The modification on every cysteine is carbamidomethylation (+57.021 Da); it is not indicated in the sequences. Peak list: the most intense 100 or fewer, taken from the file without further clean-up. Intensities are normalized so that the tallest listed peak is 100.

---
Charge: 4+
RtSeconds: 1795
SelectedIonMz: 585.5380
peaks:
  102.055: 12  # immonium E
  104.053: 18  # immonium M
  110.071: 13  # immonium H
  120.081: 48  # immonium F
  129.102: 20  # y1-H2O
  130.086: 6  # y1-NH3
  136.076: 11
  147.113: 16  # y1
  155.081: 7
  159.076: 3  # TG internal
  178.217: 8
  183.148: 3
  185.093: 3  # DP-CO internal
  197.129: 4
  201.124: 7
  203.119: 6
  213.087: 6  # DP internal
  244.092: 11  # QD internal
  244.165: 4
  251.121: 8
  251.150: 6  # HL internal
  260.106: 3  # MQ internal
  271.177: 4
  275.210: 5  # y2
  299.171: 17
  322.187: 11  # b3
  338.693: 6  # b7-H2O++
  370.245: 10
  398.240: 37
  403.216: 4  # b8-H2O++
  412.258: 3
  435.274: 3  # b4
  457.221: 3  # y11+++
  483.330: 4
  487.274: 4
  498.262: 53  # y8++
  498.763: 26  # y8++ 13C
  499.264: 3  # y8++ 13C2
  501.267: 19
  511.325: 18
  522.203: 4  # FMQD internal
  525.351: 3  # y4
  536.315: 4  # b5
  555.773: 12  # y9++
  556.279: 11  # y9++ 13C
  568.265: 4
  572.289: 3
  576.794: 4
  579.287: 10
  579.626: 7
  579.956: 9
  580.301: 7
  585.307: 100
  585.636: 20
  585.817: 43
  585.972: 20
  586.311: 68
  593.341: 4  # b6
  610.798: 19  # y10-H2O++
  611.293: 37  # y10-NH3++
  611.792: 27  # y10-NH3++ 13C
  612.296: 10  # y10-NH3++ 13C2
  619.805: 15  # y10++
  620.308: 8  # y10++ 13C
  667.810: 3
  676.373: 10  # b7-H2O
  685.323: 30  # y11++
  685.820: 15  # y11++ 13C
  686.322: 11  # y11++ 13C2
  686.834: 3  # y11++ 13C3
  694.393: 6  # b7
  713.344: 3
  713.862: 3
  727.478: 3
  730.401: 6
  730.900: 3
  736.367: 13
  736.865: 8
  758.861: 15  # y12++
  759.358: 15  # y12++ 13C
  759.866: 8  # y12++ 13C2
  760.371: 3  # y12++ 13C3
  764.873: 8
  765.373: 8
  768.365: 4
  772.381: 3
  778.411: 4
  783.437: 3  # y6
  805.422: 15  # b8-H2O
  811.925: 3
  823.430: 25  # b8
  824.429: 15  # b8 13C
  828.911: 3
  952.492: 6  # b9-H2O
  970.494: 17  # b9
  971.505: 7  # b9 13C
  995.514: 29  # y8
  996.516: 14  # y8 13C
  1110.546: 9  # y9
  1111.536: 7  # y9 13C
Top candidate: LAHLTGTEFMQDPDEEHLKK - 99%
Molecular formula: C102H159N27O34S
Calculated mass: 2338.1263 Da
Intensity explained: 56%
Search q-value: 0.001
Measured neutral mass: 2338.123 Da
Peptide ends: one end was not made by the enzyme

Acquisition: Experimental condition: run type: standard; material: synthetic tryptic peptide pool. Precursors were fragmented using HCD; instrument: Orbitrap Fusion ETD. Sample: chemically synthesised peptides.